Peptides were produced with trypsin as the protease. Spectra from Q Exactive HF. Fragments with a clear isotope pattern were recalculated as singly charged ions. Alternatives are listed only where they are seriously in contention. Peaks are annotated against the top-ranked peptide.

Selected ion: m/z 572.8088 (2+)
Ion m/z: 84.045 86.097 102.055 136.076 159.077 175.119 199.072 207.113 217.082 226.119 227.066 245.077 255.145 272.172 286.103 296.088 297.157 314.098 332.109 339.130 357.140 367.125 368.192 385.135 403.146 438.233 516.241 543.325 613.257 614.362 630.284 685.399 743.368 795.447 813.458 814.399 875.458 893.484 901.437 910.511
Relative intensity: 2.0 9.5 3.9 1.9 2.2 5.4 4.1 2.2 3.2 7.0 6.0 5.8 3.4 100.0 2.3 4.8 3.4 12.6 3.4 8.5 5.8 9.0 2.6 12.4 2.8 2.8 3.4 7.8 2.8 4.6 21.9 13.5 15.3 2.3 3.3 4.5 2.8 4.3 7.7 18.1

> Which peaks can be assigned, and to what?
175.119 -> y(1); 543.325 -> y(5); 614.362 -> y(6); 685.399 -> y(7); 813.458 -> y(8); 910.511 -> y(9); 795.447 -> y(8)-H2O; 893.484 -> y(9)-NH3; 207.113 -> a(2); 297.157 -> int APQ; 368.192 -> int APQA; 84.045 -> Q-NH3 immonium; 86.097 -> L/I immonium; 136.076 -> Y immonium

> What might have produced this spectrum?
* YAPQAAPLASR (firm)

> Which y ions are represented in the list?
y1, y5, y6, y7, y8 and y9.

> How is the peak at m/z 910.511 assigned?
Ion y(9) is the peak at m/z 910.511: the last 9 residues (PQAAPLASR), charge 1+.

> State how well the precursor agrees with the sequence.
m/z calculated: 572.8091. Resulting error: -0.5 ppm.